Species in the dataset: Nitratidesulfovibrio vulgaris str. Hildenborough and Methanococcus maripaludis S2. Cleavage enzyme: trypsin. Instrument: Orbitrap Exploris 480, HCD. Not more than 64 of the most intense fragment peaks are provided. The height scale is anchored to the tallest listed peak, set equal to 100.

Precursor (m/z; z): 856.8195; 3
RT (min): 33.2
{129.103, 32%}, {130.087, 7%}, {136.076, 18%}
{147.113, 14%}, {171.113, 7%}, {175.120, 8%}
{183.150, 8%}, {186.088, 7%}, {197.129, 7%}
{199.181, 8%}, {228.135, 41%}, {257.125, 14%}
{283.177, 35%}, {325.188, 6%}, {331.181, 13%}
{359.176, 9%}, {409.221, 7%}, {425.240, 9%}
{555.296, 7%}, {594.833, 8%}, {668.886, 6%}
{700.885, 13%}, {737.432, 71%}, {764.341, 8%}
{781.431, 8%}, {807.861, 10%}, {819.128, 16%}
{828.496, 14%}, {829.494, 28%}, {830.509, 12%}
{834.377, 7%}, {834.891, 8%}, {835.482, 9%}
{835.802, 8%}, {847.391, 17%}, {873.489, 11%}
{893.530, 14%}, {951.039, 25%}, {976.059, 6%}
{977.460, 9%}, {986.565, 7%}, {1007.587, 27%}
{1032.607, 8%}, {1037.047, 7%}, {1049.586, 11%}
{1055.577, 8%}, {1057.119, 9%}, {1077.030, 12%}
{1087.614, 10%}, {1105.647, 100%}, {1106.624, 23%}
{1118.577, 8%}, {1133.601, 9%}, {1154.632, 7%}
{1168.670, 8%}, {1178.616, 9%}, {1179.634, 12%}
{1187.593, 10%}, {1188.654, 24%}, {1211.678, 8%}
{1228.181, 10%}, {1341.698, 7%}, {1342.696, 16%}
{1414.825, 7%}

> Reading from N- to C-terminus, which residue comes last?
Lysine, written K.

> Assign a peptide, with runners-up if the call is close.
{"IGGMPVIDKSGVLITTINERDVIK": "confident, 99%"}

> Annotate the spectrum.
- 147.113: y1
- 873.489: y7
- 986.565: y8
- 1087.614: y9
- 1188.654: y10
- 594.833: y10++
- 1414.825: y12
- 829.494: y15++
- 893.530: y16++
- 951.039: y17++
- 1007.587: y18++
- 1057.119: y19++
- 1105.647: y20++
- 1228.181: y23++
- 819.128: y23+++
- 171.113: b2
- 228.135: b3
- 359.176: b4
- 555.296: b6
- 1154.632: b12
- 1211.678: b23++
- 129.103: y1-H2O
- 130.087: y1-NH3
- 331.181: a4
- 197.129: internal PV
- 425.240: internal PVID